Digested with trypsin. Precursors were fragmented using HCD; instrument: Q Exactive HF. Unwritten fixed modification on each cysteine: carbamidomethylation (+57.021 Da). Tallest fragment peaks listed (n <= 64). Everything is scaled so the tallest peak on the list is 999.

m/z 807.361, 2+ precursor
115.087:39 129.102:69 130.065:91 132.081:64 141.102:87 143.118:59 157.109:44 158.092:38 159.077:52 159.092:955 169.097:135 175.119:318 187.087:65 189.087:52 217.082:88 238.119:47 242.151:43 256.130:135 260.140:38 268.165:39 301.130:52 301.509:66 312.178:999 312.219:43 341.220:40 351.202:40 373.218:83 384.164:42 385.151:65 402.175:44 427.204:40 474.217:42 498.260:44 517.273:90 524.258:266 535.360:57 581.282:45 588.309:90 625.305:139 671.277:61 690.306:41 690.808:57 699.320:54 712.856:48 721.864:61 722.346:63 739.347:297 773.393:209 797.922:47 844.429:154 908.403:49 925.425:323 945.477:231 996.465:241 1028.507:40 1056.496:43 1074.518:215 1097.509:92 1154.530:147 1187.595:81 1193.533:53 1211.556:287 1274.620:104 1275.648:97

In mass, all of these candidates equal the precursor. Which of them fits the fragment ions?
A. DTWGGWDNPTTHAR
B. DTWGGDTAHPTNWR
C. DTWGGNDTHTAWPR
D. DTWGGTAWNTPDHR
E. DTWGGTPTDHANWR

DTWGGTAWNTPDHR (D).

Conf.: 0.99
Marked peaks: y1-H2O at 157.11 | y1-NH3 at 158.09 | GT internal at 159.08 | W immonium at 159.09 | y1 at 175.12 | a2 at 189.09 | b2 at 217.08 | WN internal at 301.13 | y2 at 312.18 | WNT-H2O internal at 384.16 | b3-H2O at 385.15 | WNT internal at 402.18 | y3 at 427.20 | y4 at 524.26 | y5 at 625.31 | b7-H2O at 671.28 | y12-NH3(2+) at 690.81 | y12(2+) at 699.32 | y6 at 739.35 | y7-NH3 at 908.40 | y7 at 925.43 | y8 at 996.47 | y9 at 1097.51 | y10 at 1154.53 | y11-H2O at 1193.53 | y11 at 1211.56
Apparently also in the isolation window: GLPASLETAGQAGSPTR [z=2] - b3 at 268.17 | y3 at 373.22 | y5 at 517.27 | y6 at 588.31 | y8 at 773.39 | y9 at 844.43 | y10 at 945.48 | y11 at 1074.52 | y12 at 1187.60